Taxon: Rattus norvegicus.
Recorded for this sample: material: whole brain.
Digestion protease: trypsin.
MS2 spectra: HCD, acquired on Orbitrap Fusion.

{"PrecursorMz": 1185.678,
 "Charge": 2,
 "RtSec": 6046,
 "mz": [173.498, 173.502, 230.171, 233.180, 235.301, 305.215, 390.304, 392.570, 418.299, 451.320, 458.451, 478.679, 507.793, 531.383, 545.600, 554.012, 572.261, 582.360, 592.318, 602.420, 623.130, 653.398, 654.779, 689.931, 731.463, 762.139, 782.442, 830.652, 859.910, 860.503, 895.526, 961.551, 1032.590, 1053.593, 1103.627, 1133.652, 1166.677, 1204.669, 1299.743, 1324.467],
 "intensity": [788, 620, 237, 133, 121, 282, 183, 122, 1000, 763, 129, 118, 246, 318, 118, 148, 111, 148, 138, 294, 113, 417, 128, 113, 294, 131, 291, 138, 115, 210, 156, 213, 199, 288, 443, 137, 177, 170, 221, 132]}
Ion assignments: 305.215 [tag ion] | 390.304 [a1] | 418.299 [b1] | 451.320 [y1] | 531.383 [b2] | 582.360 [y2] | 602.420 [b3] | 653.398 [y3] | 731.463 [b4] | 782.442 [y4] | 860.503 [b5] | 895.526 [y5] | 961.551 [b6] | 1032.590 [b7] | 1053.593 [y7] | 1103.627 [b8] | 1166.677 [y8] | 1204.669 [b9] | 1299.743 [b10-H2O]
Top candidate: (tmtpro)-LLAEETAATISAIEAMK(tmtpro) - 99%
PTMs: a TMTpro tag on the N-terminus and a TMTpro tag on K17; Chemical formula: C92[13C]14H182N20[15N]4O33S; Monoisotopic mass: 2369.3373 Da; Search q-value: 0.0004; Protein: Myosin phosphatase Rho-interacting protein (Mprip, Q9ERE6); Position in protein: 764-780; Organism: Rattus norvegicus; Precursor neutral mass: 2369.341 Da; Stretches of unproven order: S11-A12